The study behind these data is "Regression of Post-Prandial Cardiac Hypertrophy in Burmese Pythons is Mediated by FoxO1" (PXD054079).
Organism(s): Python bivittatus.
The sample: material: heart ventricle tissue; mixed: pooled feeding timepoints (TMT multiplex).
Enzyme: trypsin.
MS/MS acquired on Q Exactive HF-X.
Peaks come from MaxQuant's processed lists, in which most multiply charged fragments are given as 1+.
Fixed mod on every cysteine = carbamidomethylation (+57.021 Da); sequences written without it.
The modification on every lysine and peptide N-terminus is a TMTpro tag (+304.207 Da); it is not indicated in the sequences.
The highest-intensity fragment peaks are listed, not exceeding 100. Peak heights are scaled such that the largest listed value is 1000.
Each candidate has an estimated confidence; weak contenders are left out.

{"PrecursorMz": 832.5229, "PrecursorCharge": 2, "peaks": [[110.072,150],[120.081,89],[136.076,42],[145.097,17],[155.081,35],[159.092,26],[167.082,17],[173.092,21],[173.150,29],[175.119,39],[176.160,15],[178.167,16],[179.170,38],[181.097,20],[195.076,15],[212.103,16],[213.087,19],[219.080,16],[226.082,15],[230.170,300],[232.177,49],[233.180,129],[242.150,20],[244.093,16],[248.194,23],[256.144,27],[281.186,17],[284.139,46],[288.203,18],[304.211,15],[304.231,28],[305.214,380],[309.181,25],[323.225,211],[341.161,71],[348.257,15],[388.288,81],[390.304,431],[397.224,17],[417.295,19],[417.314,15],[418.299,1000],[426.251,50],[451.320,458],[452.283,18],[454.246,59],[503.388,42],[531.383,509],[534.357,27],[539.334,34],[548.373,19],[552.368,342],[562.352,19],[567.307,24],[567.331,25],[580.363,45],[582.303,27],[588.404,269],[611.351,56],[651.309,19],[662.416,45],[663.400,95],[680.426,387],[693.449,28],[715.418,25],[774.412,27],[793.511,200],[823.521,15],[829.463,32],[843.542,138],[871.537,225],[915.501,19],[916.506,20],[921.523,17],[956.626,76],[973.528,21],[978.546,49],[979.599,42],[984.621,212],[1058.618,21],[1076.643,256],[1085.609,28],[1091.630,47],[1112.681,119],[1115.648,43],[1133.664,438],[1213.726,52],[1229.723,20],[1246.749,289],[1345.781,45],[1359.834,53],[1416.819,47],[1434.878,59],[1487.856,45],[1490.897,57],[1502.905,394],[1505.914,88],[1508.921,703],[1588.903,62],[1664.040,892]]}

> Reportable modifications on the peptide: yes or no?
No reportable modification.

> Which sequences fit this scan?
#1 IIGPWIQTK 0.99

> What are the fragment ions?
ion	m/z
internal-GP	155.081
W immonium	159.092
internal-IQ	242.150
internal-PW-CO	256.144
internal-PW	284.139
tag ion	305.214
internal-GPW	341.161
a1	390.304
internal-PWI	397.224
b1	418.299
y1	451.320
internal-IGPW	454.246
a2	503.388
b2	531.383
y2-H2O	534.357
y2	552.368
y7 2+	567.331
b3	588.404
y3-H2O	662.416
y3-NH3	663.400
y3	680.426
y4	793.511
precursor-H2O 2+	823.521
a5	843.542
b5	871.537
a6	956.626
y5	979.599
b6	984.621
y6	1076.643
b7	1112.681
y7-H2O	1115.648
y7	1133.664
b8	1213.726
y8-NH3	1229.723
y8	1246.749
precursor	1664.040